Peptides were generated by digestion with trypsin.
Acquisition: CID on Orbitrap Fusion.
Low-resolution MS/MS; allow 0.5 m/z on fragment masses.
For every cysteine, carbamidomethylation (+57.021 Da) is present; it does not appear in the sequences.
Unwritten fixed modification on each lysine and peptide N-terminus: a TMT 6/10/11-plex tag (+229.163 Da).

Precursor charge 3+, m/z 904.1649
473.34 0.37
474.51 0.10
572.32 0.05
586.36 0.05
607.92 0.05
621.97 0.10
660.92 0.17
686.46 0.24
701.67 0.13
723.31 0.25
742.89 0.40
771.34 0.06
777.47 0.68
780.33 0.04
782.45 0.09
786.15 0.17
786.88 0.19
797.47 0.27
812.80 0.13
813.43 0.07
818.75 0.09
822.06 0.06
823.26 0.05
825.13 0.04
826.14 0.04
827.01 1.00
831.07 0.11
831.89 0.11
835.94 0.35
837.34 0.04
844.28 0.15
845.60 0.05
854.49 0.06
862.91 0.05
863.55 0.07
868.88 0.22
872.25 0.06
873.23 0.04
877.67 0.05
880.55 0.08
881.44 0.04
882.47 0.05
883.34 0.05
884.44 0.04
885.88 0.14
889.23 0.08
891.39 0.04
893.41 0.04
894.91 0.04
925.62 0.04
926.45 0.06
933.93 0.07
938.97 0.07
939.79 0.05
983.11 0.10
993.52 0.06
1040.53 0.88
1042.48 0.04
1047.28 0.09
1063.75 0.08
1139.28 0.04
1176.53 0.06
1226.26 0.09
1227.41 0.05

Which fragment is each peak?
844.28 (y8+) | 1040.53 (y10+ +PV) | 812.80 (y16++) | 621.97 (b8++) | 686.46 (b9++ +E) | 742.89 (b10++ +I) | 786.88 (b11++ +S) | 835.94 (b12++ +V) | 777.47 (b11-H2O++) | 827.01 (b12-H2O++)

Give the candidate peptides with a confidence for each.
KQSVANGVEISVPVPSDADSPR (prob. 0.99)

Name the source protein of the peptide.
AP-1 complex subunit mu-2 (AP1M2, Q9Y6Q5), residues 303 to 324.

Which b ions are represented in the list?
b8, b9, b10, b11 and b12.

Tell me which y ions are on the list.
y8, y10 and y16.